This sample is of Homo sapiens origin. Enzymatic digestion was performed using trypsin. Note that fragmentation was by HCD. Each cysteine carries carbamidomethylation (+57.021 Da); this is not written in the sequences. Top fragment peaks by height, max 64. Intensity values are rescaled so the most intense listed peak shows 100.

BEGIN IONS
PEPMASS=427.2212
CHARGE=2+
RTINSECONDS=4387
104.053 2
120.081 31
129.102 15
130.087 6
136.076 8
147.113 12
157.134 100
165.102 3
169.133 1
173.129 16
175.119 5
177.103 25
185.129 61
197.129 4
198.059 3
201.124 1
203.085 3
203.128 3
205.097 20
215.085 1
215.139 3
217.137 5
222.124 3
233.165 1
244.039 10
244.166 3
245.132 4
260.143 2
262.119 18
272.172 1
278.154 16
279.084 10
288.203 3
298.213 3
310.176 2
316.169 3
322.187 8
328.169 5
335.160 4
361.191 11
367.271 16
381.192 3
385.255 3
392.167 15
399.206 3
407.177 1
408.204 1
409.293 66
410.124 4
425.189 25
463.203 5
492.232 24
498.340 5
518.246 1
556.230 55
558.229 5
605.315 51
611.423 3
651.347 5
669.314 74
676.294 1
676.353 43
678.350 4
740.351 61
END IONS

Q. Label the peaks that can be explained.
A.
imm(M): 104.053
y1-H2O: 129.102
y1-NH3: 130.087
y1: 147.113
a2: 157.134
b2: 185.129
internal-IM-CO: 217.137
internal-IM: 245.132
y2-H2O: 260.143
y2: 278.154
internal-MM(ox): 279.084
b3: 298.213
internal-AIM: 316.169
y5++: 335.160
y3-CH4SO: 361.191
internal-IMM(ox): 392.167
y3-H2O: 407.177
internal-MM(ox)M: 410.124
y3: 425.189
internal-AIMM(ox): 463.203
y4-CH4SO: 492.232
y4: 556.230
y5-CH4SO: 605.315
y5: 669.314
y6-CH4SO: 676.353
y6: 740.351

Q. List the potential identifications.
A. LAIMM(ox)MK 98%